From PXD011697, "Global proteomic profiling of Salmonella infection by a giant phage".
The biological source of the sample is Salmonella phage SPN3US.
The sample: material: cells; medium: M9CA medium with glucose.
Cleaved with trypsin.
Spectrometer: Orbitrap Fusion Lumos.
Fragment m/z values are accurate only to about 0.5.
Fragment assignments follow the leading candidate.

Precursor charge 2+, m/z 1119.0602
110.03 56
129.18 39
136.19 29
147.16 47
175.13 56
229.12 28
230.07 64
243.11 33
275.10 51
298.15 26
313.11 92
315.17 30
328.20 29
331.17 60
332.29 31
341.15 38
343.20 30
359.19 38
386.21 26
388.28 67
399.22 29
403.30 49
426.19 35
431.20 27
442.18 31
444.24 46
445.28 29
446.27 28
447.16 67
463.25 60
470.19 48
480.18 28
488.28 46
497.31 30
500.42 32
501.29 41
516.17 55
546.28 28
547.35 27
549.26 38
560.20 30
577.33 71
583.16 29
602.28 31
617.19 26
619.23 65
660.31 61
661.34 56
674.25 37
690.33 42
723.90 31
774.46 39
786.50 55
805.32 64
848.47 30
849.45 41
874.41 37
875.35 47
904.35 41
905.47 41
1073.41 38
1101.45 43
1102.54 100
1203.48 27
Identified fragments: 129.18 -> y1-H2O; 136.19 -> imm(Y); 147.16 -> y1; 230.07 -> b2; 275.10 -> y2; 313.11 -> b3-H2O; 331.17 -> b3; 426.19 -> b4-H2O; 444.24 -> b4; 447.16 -> y4; 497.31 -> b5-H2O; 560.20 -> y5; 602.28 -> b6; 774.46 -> y7; 1073.41 -> y10
Top hit: DNTIASSLQYANGQITLN[Deamidated]GQK (95%)
Mods: deamidation on N18
Calculated mass: 2236.0972 Da
Intensity explained: 26%
Neutral mass: 2236.106 Da